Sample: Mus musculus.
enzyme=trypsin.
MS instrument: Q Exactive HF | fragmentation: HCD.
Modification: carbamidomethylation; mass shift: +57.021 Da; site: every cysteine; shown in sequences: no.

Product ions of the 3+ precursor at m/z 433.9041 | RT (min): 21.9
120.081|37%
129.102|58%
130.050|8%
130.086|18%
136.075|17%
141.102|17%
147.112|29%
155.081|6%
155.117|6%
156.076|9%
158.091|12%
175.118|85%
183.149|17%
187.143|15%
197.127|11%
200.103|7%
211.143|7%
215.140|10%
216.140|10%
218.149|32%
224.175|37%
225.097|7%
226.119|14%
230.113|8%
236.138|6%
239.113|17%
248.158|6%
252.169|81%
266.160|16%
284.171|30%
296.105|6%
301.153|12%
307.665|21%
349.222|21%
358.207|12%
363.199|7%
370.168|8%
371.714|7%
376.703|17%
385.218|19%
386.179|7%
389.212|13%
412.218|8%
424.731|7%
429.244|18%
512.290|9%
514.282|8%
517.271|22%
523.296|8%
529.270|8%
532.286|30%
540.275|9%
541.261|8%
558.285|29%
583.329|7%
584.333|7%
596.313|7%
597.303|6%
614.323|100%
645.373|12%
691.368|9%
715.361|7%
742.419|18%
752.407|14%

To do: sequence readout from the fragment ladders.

The neutral mass of the precursor (m/z 433.9041, 3+) is 1298.690 Da.

y ladder from the C-terminus, baseline water + proton = 19.018:
y1 147.112: +128.094 = K
y2 284.171: +137.059 = H
y3 385.218: +101.047 = T
y4 532.286: +147.068 = F
y5 645.373: +113.087 = L/I
y6 742.419: +97.046 = P
What is left from the last y ion to MH+: 557.28 = a gap of unknown composition

In the b series, reading runs from the N-terminus and begins at a proton (1.007):
b(n) 358.207: +357.200 = a gap of unknown composition
b(n) 429.244: +71.037 = A
b(n) 558.285: +129.041 = E

Partial sequence: [357.200]AEPLFTHK. L is written for L/I.

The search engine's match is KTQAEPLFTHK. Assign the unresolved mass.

- KTQ: calculated 357.201, observed 357.200
Its calculated mass is 1298.698 Da, and the precursor gives 1298.690.

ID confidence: very high
Assignments:
- y1, 147.112
- y2, 284.171
- y3, 385.218
- y4, 532.286
- y5, 645.373
- y6, 742.419
- y6^2+, 371.714
- b3, 358.207
- b4, 429.244
- b5, 558.285
- y1-H2O, 129.102
- y1-NH3, 130.086
- y2-H2O, 266.160
- y6-NH3^2+, 363.199
- b4-NH3, 412.218
- b5-H2O, 540.275
- b5-NH3, 541.261
- internal FTH, 386.179
- internal PLFTH, 596.313
- imm(F), 120.081